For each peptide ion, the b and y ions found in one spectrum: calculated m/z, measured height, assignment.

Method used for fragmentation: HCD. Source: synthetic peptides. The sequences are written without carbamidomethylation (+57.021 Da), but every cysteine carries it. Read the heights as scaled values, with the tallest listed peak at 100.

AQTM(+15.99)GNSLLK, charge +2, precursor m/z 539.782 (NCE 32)
147.113 29 y1
200.103 66 b2
260.197 21 y2
301.151 8 b3
373.281 5 y3
389.710 5 y7++
440.234 21 y8++
460.313 9 y4
574.356 4 y5
631.377 58 y6
778.413 33 y7
879.460 100 y8

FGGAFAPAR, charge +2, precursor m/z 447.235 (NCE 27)
175.119 7 y1
205.097 38 b2
262.119 57 b3
281.161 6 y5++
333.156 19 b4
343.209 41 y3
414.246 60 y4
480.224 2 b5
551.261 1 b6
561.314 100 y5
632.352 20 y6
689.373 74 y7
746.394 97 y8

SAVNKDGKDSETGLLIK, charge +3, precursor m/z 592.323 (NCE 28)
147.113 32 y1
159.076 47 b2
258.145 15 b3
260.197 15 y2
373.281 9 y3
400.717 9 b8++
458.230 17 b9++
501.746 6 b10++
543.386 23 y5
566.267 12 b11++
638.343 6 y12++
644.434 50 y6
701.844 13 b14++
702.391 15 y13++
758.386 22 b15++
759.412 54 y14++
773.477 24 y7
800.426 20 b8
808.946 100 y15++
860.509 35 y8
975.536 33 y9